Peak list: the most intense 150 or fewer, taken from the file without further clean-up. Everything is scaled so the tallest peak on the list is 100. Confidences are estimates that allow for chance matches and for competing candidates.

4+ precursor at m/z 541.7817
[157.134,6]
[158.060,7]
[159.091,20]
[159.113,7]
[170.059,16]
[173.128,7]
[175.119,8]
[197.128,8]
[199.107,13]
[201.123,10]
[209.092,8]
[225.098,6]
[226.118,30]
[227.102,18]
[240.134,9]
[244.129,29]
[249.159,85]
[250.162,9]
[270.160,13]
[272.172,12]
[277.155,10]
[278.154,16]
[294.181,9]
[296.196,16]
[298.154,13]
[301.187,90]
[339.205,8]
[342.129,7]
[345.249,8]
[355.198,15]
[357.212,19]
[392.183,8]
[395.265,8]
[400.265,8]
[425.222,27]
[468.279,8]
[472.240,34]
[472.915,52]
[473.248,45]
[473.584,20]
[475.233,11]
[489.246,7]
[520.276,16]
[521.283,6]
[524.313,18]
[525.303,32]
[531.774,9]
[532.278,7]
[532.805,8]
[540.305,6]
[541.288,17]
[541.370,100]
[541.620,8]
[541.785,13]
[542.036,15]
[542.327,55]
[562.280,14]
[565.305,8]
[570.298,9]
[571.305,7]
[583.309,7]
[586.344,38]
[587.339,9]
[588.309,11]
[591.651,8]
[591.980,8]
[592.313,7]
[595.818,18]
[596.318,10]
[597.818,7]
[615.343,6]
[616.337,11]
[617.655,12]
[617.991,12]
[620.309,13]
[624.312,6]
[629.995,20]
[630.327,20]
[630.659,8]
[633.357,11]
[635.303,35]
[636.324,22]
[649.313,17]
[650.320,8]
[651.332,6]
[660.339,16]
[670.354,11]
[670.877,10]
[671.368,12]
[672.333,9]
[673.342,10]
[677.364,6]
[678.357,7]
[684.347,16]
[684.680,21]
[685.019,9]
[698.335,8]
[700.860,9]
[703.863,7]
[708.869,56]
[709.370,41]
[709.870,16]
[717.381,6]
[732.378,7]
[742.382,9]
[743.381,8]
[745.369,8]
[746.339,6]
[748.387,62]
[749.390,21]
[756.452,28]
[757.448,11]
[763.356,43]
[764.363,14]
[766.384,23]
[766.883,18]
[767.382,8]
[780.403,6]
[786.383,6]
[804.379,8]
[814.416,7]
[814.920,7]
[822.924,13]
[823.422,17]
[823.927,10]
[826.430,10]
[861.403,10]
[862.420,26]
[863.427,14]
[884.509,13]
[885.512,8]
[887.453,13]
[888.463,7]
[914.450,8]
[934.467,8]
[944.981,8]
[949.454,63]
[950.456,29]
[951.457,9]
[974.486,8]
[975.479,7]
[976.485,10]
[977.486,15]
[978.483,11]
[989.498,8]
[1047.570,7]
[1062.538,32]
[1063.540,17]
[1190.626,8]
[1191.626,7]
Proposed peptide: LYDKIDPEKLSVNSHFMK (very strong, 99%)
Chemical formula: C98H154N24O29S | Precursor error: -2.6 ppm | Backbone bonds with an ion: 17 of 17 | From protein: Acyl carrier protein, mitochondrial (NDUFAB1, O14561) | Location: 89-106 | Organism: Homo sapiens | Order not fixed by the main ion series: none
Ion assignments: y2 278.154; y3 425.222; y4 562.280; y5 649.313; y6 763.356; y7 862.420; y8 949.454; y8²⁺ 475.233; y9 1062.538; y9²⁺ 531.774; y10 1190.626; y10²⁺ 595.818; y11²⁺ 660.339; y12²⁺ 708.869; y12³⁺ 472.915; y13²⁺ 766.384; y14²⁺ 822.924; y15³⁺ 591.651; y16³⁺ 629.995; y17³⁺ 684.347; b2 277.155; b3 392.183; b4 520.276; b5 633.357; b6 748.387; b8 974.486; b17³⁺ 673.342; y6-NH3 746.339; y11-H2O²⁺ 651.332; y14-NH3²⁺ 814.416; b5-H2O 615.343; b5-NH3 616.337; a2 249.159; parent⁴⁺ 541.785; int LS-CO 173.128; int PE-CO 199.107; int LS 201.123; int PE-H2O 209.092; int SH 225.098; int PE 227.102; int DK 244.129; int DPE 342.129; int PEK 355.198; int DKI 357.212; int PEKL 468.279; int DKID 472.240; a2 iso1 250.162; y12³⁺ iso1 473.248; y12³⁺ iso2 473.584; b4 iso1 521.283; y9²⁺ iso1 532.278; parent⁴⁺ iso1 542.036; y15³⁺ iso1 591.980; y15³⁺ iso2 592.313; y10²⁺ iso1 596.318; y16³⁺ iso1 630.327; y16³⁺ iso2 630.659; y5 iso1 650.320; y17³⁺ iso1 684.680; y17³⁺ iso2 685.019; y12²⁺ iso1 709.370; y12²⁺ iso2 709.870; b6 iso1 749.390; y6 iso1 764.363; y13²⁺ iso1 766.883; y13²⁺ iso2 767.382; y14-NH3²⁺ iso1 814.920; y14²⁺ iso1 823.422; y14²⁺ iso2 823.927; y7 iso1 863.427; y8 iso1 950.456; y8 iso2 951.457; y9 iso1 1063.540; y10 iso1 1191.626

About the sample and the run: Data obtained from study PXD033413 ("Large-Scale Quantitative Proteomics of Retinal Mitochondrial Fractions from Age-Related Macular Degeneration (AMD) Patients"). Sample: Homo sapiens. Sample conditions: material: retinal pigment epithelium, organelle-enriched fraction; clinical group: early AMD (Minnesota Grading System stage 2). The protease used was trypsin. Acquisition instrument: Orbitrap Fusion Lumos.